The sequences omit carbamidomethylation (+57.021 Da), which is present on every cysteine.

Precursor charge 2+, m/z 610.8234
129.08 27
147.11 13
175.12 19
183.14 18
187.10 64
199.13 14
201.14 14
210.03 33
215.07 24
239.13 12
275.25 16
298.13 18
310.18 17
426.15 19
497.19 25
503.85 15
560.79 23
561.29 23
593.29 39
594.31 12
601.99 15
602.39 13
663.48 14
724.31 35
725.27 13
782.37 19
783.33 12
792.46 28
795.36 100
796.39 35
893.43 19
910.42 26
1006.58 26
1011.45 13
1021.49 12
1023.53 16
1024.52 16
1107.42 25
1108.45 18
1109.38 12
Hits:
- DVTLESSVDKK | near certain
Mods: none
Monoisotopic mass: 1219.6296 Da
Precursor mass error: +2.2 ppm
Cleavages seen: 5 of 10
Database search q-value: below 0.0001
Taxon: Nitrosopumilus maritimus
Measured neutral mass: 1219.632 Da
Order not fixed by the main ion series: D1-V2, T3-L4, S6-D9
Labelled peaks: y1-18 = 129.08; y1 = 147.11; a2 = 187.10; b2 = 215.07; y2 = 275.25; b3-18 = 298.13; y9(2+) = 503.85; precursor-18(2+) = 601.99; y6 = 663.48; y7 = 792.46; y9 = 1006.58

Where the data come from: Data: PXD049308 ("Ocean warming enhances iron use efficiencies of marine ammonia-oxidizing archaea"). Organism: Nitrosopumilus maritimus SCM1. Proteolysis: trypsin. Run on Orbitrap Fusion. Fragment tolerance: 0.5 m/z.